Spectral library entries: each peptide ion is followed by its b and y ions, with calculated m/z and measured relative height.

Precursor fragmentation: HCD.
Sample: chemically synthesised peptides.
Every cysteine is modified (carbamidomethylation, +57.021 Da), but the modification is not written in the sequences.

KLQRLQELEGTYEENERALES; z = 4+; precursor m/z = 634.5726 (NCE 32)
	106.050 (100) <y1>
	235.092 (15) <y2>
	242.186 (3) <b2>
	348.177 (1) <y3>
	370.245 (2) <b3>
	384.248 (5) <b6^2+>
	432.914 (1) <b11^3+>
	448.769 (22) <b7^2+>
	505.311 (34) <b8^2+>
	526.346 (3) <b4>
	569.833 (48) <b9^2+>
	575.315 (12) <y5>
	598.343 (33) <b10^2+>
	639.430 (3) <b5>
	648.867 (75) <b11^2+>
	704.357 (13) <y6>
	706.359 (33) <b17^3+>
	730.038 (48) <b18^3+>
	767.489 (6) <b6>
	767.733 (11) <b19^3+>
	794.920 (19) <b13^2+>
	810.747 (8) <b20^3+>
	818.400 (22) <y7>
	859.441 (7) <b14^2+>
	896.531 (8) <b7>
	916.463 (2) <b15^2+>
	947.443 (13) <y8>
	1005.469 (4) <y17^2+>
	1009.615 (6) <b8>
	1059.035 (2) <b17^2+>
	1076.485 (4) <y9>
	1094.553 (10) <b18^2+>
	1138.658 (5) <b9>
	1151.095 (1) <b19^2+>
	1195.679 (3) <b10>
	1296.727 (2) <b11>

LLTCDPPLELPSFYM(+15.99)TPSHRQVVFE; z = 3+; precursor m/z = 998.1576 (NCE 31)
	148.060 (3) <y1>
	227.175 (43) <b2>
	295.129 (10) <y2>
	328.223 (16) <b3>
	488.254 (4) <b4>
	549.788 (5) <y9^2+>
	600.312 (3) <y10^2+>
	603.281 (14) <b5>
	700.333 (4) <b6>
	755.361 (6) <y12^2+>
	777.425 (7) <y6>
	797.386 (35) <b7>
	914.484 (5) <y7>
	920.938 (29) <y15^2+>
	977.480 (12) <y16^2+>
	1001.516 (5) <y8>
	1039.513 (6) <b9>
	1042.001 (8) <y17^2+>
	1098.569 (34) <y9>
	1147.070 (22) <y19^2+>
	1186.574 (9) <b20^2+>
	1195.596 (100) <y20^2+>
	1199.617 (9) <y10>
	1253.110 (4) <y21^2+>
	1346.652 (7) <y11>
	1509.715 (4) <y12>
	1840.869 (17) <y15>

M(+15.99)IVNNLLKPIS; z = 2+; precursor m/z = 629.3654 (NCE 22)
	106.050 (4) <y1>
	219.134 (4) <y2>
	261.127 (32) <b2>
	316.187 (100) <y3>
	360.195 (36) <b3>
	444.282 (44) <y4>
	471.776 (2) <b8^2+>
	474.238 (7) <b4>
	520.302 (18) <b9^2+>
	557.366 (19) <y5>
	576.844 (38) <b10^2+>
	588.281 (7) <b5>
	670.450 (9) <y6>
	701.365 (28) <b6>
	784.493 (12) <y7>
	814.449 (41) <b7>
	898.536 (39) <y8>
	942.544 (51) <b8>
	997.604 (49) <y9>
	1110.688 (2) <y10>

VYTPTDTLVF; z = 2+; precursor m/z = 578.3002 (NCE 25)
	166.086 (100) <y1>
	263.139 (7) <b2>
	265.155 (17) <y2>
	364.187 (4) <b3>
	778.362 (12) <b7>
	891.446 (26) <b8>
	990.514 (18) <b9>

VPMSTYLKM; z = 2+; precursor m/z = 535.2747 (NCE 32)
	150.058 (10) <y1>
	197.128 (15) <b2>
	278.153 (30) <y2>
	391.237 (7) <y3>
	415.201 (3) <b4>
	485.740 (100) <y8^2+>
	516.249 (2) <b5>
	554.301 (5) <y4>
	655.348 (6) <y5>
	679.312 (4) <b6>
	742.380 (41) <y6>
	792.396 (4) <b7>
	873.421 (38) <y7>
	970.474 (25) <y8>

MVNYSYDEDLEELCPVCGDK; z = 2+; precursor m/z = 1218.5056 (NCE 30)
	147.113 (2) <y1>
	231.116 (19) <b2>
	262.140 (2) <y2>
	319.161 (13) <y3>
	345.159 (43) <b3>
	479.192 (42) <y4>
	508.222 (6) <b4>
	578.260 (6) <y5>
	595.254 (4) <b5>
	675.313 (100) <y6>
	835.344 (46) <y7>
	948.428 (17) <y8>
	1077.470 (17) <y9>
	1117.414 (2) <b9>
	1206.513 (15) <y10>
	1319.597 (10) <y11>
	1434.624 (6) <y12>
	1563.667 (2) <y13>
	1678.693 (6) <y14>

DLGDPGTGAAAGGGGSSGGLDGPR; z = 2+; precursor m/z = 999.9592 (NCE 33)
	175.119 (5) <y1>
	229.118 (12) <b2>
	272.172 (3) <y2>
	286.140 (5) <b3>
	329.193 (100) <y3>
	401.167 (7) <b4>
	444.220 (5) <y4>
	555.241 (3) <b6>
	608.289 (1) <y15^2+>
	614.326 (2) <y6>
	656.289 (9) <b7>
	671.347 (6) <y7>
	713.310 (4) <b8>
	758.379 (6) <y8>
	784.347 (9) <b9>
	799.880 (38) <y20^2+>
	845.411 (5) <y9>
	855.384 (7) <b10>
	902.433 (8) <y10>
	926.421 (3) <b11>
	959.454 (10) <y11>
	983.443 (2) <b12>
	1016.476 (16) <y12>
	1073.497 (53) <y13>
	1144.534 (38) <y14>
	1215.571 (28) <y15>
	1286.608 (9) <y16>
	1343.630 (22) <y17>
	1444.677 (4) <y18>
	1501.699 (4) <y19>
	1598.752 (8) <y20>

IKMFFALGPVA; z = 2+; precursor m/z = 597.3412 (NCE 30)
	189.123 (9) <y2>
	242.186 (15) <b2>
	286.176 (61) <y3>
	343.198 (55) <y4>
	373.227 (13) <b3>
	426.246 (7) <b7^2+>
	456.282 (17) <y5>
	503.283 (5) <b9^2+>
	520.295 (6) <b4>
	527.319 (7) <y6>
	674.387 (6) <y7>
	738.401 (23) <b6>
	851.485 (30) <b7>
	908.506 (100) <b8>
	1104.627 (6) <b10>

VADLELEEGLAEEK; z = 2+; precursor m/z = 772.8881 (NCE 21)
	147.113 (13) <y1>
	171.113 (33) <b2>
	276.155 (30) <y2>
	286.140 (76) <b3>
	388.195 (1) <y7^2+>
	399.224 (42) <b4>
	405.198 (42) <y3>
	476.235 (53) <y4>
	509.259 (1) <y9^2+>
	528.266 (78) <b5>
	573.780 (2) <y10^2+>
	589.319 (14) <y5>
	630.322 (6) <y11^2+>
	641.350 (49) <b6>
	646.341 (64) <y6>
	687.835 (13) <y12^2+>
	723.354 (7) <y13^2+>
	770.393 (31) <b7>
	775.383 (61) <y7>
	899.436 (22) <b8>
	904.426 (92) <y8>
	956.457 (12) <b9>
	1017.510 (100) <y9>
	1069.541 (16) <b10>
	1140.578 (14) <b11>
	1146.552 (67) <y10>
	1259.637 (16) <y11>
	1269.621 (8) <b12>
	1374.663 (30) <y12>
	1398.663 (5) <b13>
	1445.701 (6) <y13>

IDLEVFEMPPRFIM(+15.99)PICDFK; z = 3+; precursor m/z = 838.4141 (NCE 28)
	147.113 (8) <y1>
	229.118 (29) <b2>
	285.123 (8) <y4^2+>
	294.181 (18) <y2>
	342.202 (23) <b3>
	390.191 (2) <y6^2+>
	409.208 (2) <y3>
	471.245 (26) <b4>
	569.239 (7) <y4>
	570.313 (15) <b5>
	717.382 (2) <b6>
	720.362 (8) <y11^2+>
	768.889 (82) <y12^2+>
	779.376 (13) <y6>
	834.409 (37) <y13^2+>
	846.424 (6) <b7>
	898.930 (39) <y14^2+>
	926.411 (5) <y7>
	972.464 (100) <y15^2+>
	977.465 (2) <b8>
	1021.999 (53) <y16^2+>
	1086.520 (15) <y17^2+>
	1143.062 (11) <y18^2+>
	1200.575 (14) <y19^2+>